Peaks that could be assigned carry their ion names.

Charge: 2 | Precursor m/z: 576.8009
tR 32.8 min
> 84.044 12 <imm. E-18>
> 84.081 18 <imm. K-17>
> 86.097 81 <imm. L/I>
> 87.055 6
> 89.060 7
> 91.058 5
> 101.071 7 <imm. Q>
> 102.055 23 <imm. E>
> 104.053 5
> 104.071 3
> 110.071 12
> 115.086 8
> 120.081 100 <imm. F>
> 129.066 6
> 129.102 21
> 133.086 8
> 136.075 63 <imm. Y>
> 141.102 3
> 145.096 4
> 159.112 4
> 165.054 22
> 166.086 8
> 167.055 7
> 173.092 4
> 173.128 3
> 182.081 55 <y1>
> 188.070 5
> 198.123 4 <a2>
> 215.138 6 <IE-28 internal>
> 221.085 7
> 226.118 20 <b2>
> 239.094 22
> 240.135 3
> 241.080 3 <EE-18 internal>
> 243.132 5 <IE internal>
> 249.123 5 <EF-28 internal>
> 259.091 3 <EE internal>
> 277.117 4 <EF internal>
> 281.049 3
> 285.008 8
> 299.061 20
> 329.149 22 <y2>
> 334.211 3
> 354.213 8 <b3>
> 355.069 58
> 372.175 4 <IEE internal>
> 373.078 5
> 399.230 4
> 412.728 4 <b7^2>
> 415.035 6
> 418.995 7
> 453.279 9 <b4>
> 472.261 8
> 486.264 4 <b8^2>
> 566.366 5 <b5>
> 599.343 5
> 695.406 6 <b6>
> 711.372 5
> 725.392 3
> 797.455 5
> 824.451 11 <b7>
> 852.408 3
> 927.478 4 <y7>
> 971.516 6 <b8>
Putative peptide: PQKVIEEFY (confidence 0.99)
Modified residues: none
Precursor mass error: +0.8 ppm
Bonds covered: 7 of 8
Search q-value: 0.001
Source protein: Solute carrier family 2, facilitated glucose transporter member 1 (SLC2A1, P11166)
Protein positions: 36-44
Neutral mass: 1151.587 Da
Residues whose order the peaks leave open: P1-Q2

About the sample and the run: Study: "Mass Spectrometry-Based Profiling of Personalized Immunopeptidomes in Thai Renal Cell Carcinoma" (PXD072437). Derived from Homo sapiens. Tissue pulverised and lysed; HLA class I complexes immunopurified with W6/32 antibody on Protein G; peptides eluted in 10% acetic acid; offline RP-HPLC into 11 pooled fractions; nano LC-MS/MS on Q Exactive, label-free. Take into account that no protease digestion was applied to these peptides. Acquisition was done on Q Exactive HF.